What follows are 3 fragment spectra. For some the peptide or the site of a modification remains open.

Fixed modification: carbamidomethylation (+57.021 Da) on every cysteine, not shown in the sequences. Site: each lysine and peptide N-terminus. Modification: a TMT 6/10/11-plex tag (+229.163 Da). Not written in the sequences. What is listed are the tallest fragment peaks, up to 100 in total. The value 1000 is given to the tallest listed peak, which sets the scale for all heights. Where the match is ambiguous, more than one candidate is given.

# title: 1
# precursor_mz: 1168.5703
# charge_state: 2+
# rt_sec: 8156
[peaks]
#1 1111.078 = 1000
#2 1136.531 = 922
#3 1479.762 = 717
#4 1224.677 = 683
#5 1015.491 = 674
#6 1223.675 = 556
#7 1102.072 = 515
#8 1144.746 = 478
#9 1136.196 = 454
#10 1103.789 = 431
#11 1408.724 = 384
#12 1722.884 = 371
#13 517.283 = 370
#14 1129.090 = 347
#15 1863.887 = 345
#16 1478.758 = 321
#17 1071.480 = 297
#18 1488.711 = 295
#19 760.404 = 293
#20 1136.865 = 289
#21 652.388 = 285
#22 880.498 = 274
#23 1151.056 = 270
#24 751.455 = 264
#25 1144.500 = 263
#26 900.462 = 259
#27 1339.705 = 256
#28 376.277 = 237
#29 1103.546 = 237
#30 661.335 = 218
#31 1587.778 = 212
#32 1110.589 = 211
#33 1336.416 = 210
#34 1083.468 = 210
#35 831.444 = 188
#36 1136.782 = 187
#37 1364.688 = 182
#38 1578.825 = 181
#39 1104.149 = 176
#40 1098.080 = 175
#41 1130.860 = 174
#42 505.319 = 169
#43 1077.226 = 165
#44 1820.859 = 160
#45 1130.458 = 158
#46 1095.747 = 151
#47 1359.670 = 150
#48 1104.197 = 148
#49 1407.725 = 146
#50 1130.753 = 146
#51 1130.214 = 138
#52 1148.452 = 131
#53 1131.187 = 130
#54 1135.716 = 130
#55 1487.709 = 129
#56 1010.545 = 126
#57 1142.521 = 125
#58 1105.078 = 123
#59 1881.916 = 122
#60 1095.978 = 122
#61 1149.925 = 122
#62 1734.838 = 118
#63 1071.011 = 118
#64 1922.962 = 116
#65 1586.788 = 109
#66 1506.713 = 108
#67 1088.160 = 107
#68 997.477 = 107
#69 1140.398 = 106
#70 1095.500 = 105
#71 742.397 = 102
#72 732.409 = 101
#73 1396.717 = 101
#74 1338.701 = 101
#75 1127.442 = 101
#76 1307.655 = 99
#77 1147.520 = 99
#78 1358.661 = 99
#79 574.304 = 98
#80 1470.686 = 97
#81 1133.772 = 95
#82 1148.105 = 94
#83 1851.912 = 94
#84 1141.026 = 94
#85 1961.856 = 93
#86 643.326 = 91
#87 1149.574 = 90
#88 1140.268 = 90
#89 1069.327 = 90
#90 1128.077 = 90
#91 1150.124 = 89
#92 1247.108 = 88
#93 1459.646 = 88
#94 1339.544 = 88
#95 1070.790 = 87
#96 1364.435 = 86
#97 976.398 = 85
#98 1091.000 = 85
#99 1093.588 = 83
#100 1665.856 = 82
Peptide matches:
  SAEGSVAS[Phospho]DITEEVFEK - 0.99
Theoretical neutral mass: 2335.1238 Da
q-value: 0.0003
Measured neutral mass: 2335.126 Da
Matched peaks: {"376.277": "y1", "505.319": "y2", "517.283": "b3", "574.304": "b4", "643.326": "b5-H2O", "652.388": "y3", "661.335": "b5", "732.409": "a6", "742.397": "b6-H2O", "751.455": "y4", "760.404": "b6", "831.444": "b7", "880.498": "y5", "900.462": "b8-H3PO4", "1015.491": "b9-H3PO4", "1110.589": "y7", "1223.675": "y8", "1224.677": "y8 isotope", "1338.701": "y9", "1358.661": "b12-H3PO4", "1359.670": "b12-H3PO4 isotope", "1407.725": "y10-H3PO4", "1478.758": "y11-H3PO4", "1487.709": "b13-H3PO4", "1586.788": "b14-H3PO4"}

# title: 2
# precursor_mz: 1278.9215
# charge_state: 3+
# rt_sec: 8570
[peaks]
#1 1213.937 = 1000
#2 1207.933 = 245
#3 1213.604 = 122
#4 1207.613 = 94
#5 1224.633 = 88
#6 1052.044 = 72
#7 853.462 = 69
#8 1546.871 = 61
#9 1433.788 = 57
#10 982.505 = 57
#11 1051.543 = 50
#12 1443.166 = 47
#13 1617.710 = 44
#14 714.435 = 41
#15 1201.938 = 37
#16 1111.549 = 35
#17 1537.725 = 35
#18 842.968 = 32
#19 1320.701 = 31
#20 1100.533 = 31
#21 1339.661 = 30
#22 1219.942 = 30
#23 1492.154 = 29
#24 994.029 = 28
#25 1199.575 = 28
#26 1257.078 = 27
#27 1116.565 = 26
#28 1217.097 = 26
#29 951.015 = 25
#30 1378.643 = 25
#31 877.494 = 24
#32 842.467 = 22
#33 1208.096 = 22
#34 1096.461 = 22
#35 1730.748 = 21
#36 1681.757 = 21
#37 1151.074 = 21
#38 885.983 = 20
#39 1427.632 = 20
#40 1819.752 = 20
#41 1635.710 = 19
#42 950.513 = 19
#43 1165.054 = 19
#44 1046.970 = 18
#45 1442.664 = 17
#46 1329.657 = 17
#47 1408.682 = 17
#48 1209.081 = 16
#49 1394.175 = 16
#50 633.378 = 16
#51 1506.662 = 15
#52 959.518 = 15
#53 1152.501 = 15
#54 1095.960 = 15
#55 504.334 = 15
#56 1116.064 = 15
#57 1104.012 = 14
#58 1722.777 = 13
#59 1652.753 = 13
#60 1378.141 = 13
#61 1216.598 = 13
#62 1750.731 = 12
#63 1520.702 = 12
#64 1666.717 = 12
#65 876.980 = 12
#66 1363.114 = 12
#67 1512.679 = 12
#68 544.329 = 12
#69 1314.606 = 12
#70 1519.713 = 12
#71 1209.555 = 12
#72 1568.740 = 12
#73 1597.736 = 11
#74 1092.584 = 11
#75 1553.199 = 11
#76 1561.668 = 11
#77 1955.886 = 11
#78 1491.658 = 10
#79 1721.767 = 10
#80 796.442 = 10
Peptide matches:
  SVQGIYTNDIILHSFS[Phospho]DES[Phospho]DLEEGYEQK - 0.70
  SVQGIYTNDIILHS[Phospho]FSDES[Phospho]DLEEGYEQK - 0.30
Positional isomers that this scan does not fully resolve.
Measured neutral mass: 3833.743 Da
Matched peaks, assuming the first: {"504.334": "y2", "544.329": "b3", "633.378": "y3", "714.435": "b5", "796.442": "y4", "842.467": "b13 2+", "842.968": "b13 2+ isotope", "853.462": "y5", "876.980": "b14-H2O 2+", "877.494": "b6", "885.983": "b14 2+", "950.513": "b15-H2O 2+", "951.015": "b15-H2O 2+ isotope", "959.518": "b15 2+", "982.505": "y6", "994.029": "b16-H3PO4 2+", "1051.543": "b17-H3PO4 2+", "1052.044": "b17-H3PO4 2+ isotope", "1092.584": "b8", "1095.960": "y16-H3PO4 2+", "1096.461": "y16-H3PO4 2+ isotope", "1100.533": "b17 2+", "1111.549": "y7", "1116.064": "b18-H3PO4 2+", "1116.565": "b18-H3PO4 2+ isotope", "1152.501": "y17-H3PO4 2+", "1165.054": "b18 2+", "1199.575": "b19-H3PO4 2+", "1207.613": "b9", "1224.633": "y8", "1257.078": "b20-H3PO4 2+", "1320.701": "b10", "1339.661": "y9", "1378.141": "b22-H3PO4 2+", "1378.643": "b22-H3PO4 2+ isotope", "1408.682": "y10-H3PO4", "1433.788": "b11", "1442.664": "b23-H3PO4 2+", "1443.166": "b23-H3PO4 2+ isotope", "1491.658": "b23 2+", "1492.154": "b23 2+ isotope", "1506.662": "y10", "1537.725": "y11-H3PO4", "1546.871": "b12", "1617.710": "y24 2+", "1635.710": "y11", "1652.753": "y12-H3PO4", "1750.731": "y12", "1819.752": "y13-H3PO4"}

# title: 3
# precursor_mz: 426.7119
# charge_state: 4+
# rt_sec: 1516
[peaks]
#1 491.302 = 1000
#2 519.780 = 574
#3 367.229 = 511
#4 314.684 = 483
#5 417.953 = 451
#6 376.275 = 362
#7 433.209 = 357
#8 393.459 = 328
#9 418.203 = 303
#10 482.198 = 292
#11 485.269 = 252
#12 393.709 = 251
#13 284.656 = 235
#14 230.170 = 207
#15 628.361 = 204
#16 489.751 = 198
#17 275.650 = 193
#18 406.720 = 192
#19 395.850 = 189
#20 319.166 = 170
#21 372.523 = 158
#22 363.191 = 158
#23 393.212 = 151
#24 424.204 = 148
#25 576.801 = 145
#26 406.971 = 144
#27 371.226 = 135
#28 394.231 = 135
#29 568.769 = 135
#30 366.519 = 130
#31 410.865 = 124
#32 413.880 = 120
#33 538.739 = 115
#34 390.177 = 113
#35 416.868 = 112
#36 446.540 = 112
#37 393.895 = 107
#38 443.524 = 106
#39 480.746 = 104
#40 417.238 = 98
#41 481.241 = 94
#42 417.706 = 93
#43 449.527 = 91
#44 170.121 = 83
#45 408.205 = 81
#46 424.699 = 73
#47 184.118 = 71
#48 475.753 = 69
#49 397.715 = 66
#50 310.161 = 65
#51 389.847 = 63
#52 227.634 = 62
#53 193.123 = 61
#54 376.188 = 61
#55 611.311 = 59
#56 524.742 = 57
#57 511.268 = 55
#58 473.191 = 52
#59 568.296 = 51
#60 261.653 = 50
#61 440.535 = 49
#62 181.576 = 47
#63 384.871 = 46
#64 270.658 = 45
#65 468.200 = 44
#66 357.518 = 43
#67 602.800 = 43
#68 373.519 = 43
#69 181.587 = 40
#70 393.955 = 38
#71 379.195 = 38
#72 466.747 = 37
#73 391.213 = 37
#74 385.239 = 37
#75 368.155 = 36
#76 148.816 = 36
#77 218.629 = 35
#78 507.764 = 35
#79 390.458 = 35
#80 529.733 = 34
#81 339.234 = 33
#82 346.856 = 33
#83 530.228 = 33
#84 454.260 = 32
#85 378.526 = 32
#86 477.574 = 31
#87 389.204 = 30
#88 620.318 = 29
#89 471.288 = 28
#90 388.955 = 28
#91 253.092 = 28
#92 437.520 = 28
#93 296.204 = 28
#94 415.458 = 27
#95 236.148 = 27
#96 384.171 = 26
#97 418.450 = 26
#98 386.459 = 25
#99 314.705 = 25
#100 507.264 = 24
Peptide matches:
  HSNS[Phospho]NNLHDK - 0.99
Theoretical neutral mass: 1702.8194 Da
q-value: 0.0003
Measured neutral mass: 1702.818 Da
Matched peaks: {"184.118": "b1 2+", "218.629": "b2-H2O 2+", "227.634": "b2 2+", "230.170": "tag ion", "253.092": "internal-HD", "275.650": "b3-H2O 2+", "284.656": "b3 2+", "314.684": "y3 2+", "319.166": "b4-H3PO4 2+", "339.234": "a1", "367.229": "b1", "368.155": "b4 2+", "371.226": "y4 2+", "376.188": "b5-H3PO4 2+", "376.275": "y1", "433.209": "b6-H3PO4 2+", "443.524": "b9 3+", "446.540": "y9 3+", "454.260": "b2", "473.191": "b6-H2O 2+", "482.198": "b6 2+", "485.269": "y6 2+", "489.751": "b7-H3PO4 2+", "491.302": "y2", "519.780": "y7-H3PO4 2+", "529.733": "b7-H2O 2+", "530.228": "b7-NH3 2+", "538.739": "b7 2+", "568.769": "y7 2+", "576.801": "y8-H3PO4 2+", "620.318": "y9-H3PO4 2+", "628.361": "y3"}

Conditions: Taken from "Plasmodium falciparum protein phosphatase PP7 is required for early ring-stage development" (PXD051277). Organism of origin: Plasmodium falciparum 3D7. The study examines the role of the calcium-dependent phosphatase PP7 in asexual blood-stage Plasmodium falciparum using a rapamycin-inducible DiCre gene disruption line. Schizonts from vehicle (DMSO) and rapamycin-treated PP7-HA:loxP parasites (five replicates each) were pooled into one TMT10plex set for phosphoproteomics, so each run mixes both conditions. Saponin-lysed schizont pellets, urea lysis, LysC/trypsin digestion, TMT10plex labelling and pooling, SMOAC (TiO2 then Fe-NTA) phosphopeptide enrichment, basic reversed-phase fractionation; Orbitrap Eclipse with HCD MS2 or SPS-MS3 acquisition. The sample: strain: 3D7 DiCre PP7-HA:loxP; material: schizonts (saponin-lysed parasite pellet); medium: RPMI 1640 with Albumax II in human erythrocytes; extract: SMOAC phosphopeptide enrichment, basic reversed-phase fractionation; tmt channels: vehicle (DMSO) vs rapamycin-induced PP7 disruption, 5 each; fraction: fraction 4. Digestion enzyme: trypsin. The fragmentation method was CID, and the measurements were made on Orbitrap Eclipse.